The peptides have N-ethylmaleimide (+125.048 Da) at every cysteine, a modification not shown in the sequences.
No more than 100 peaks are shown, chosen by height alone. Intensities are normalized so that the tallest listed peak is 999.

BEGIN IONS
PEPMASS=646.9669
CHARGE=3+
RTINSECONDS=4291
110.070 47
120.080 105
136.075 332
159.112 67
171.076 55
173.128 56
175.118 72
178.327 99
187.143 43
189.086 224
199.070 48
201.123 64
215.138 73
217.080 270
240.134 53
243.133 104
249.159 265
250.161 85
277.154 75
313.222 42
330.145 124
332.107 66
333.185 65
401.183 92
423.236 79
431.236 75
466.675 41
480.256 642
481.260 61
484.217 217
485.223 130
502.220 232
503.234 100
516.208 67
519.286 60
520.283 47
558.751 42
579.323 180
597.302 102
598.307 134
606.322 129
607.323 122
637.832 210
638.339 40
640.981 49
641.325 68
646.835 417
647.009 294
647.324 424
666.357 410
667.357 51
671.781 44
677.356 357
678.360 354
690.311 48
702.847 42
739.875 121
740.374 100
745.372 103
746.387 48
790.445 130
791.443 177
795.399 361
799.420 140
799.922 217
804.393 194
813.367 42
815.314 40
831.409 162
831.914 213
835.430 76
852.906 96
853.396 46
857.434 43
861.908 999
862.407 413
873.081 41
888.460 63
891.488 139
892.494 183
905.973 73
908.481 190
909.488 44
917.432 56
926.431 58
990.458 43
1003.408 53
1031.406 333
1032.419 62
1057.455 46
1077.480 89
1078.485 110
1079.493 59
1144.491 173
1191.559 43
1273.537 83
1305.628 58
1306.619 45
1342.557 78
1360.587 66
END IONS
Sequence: SEDECRSVLESVGFTR [0.99]
Mods: only the fixed ones
Bonds covered: 12 of 15
Protein match: Elongation factor 3 (FGENESH: predicted gene_12.28, A0A0K3CMT4)
Measured neutral mass: 1937.879 Da
Peak identities: 120.080: imm. F; 175.118: y1; 189.086: a2; 199.070: b2-18; 215.138: internal LE-28; 217.080: b2; 243.133: internal LE; 332.107: b3; 423.236: y3; 466.675: b7^2+; 480.256: y4; 481.260: y4 isotope; 516.208: b8^2+; 579.323: y5; 666.357: y6; 667.357: y6 isotope; 671.781: b11-18^2+; 739.875: y12^2+; 740.374: y12^2+ isotope; 795.399: y7; 804.393: y13^2+; 852.906: y14-18^2+; 853.396: y14-17^2+; 861.908: y14^2+; 862.407: y14^2+ isotope; 908.481: y8; 909.488: y8 isotope; 917.432: y15-18^2+; 926.431: y15^2+; 1003.408: a8; 1031.406: b8; 1032.419: b8 isotope; 1144.491: b9; 1273.537: b10; 1342.557: b11-18

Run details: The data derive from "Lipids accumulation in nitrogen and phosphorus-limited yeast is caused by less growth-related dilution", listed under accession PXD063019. Species listed for the study: Yarrowia lipolytica and Rhodotorula toruloides. Recorded for this sample: strain: IFO0880; material: cells; method: label-free data-dependent acquisition, Orbitrap Fusion Lumos. Digested with trypsin. These are HCD spectra.